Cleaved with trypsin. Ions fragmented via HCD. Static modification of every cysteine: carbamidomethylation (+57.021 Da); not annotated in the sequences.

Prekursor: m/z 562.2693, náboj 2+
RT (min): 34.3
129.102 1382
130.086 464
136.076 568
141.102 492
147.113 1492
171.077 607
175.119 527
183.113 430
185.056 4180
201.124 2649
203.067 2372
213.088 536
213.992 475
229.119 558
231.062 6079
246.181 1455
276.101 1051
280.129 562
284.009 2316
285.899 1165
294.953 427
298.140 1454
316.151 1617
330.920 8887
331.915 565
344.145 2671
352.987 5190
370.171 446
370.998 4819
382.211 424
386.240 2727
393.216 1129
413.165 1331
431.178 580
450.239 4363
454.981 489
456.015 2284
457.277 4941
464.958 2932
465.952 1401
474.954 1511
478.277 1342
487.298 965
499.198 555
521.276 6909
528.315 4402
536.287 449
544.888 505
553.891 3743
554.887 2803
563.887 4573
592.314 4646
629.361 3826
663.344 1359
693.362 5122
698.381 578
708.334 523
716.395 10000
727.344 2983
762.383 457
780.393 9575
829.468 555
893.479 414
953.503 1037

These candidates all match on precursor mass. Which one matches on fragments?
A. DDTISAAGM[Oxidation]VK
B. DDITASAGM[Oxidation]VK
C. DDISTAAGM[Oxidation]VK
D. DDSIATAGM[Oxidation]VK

Option C.

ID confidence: almost certain
Annotation: 716.395 is y8-CH4SO, 780.393 is y8, 521.276 is y5, 231.062 is b2, 693.362 is y7, 457.277 is y5-CH4SO, 592.314 is y6, 528.315 is y6-CH4SO, 450.239 is y4, 629.361 is y7-CH4SO, 386.240 is y4-CH4SO, 344.145 is b3, 203.067 is a2, 316.151 is a3, 147.113 is y1, 246.181 is y2, 129.102 is y1-H2O, 413.165 is b4-H2O, 393.216 is y3, 276.101 is int(AGM[Oxidation]), 431.178 is b4, 130.086 is y1-NH3, 762.383 is y8-H2O, 893.479 is y9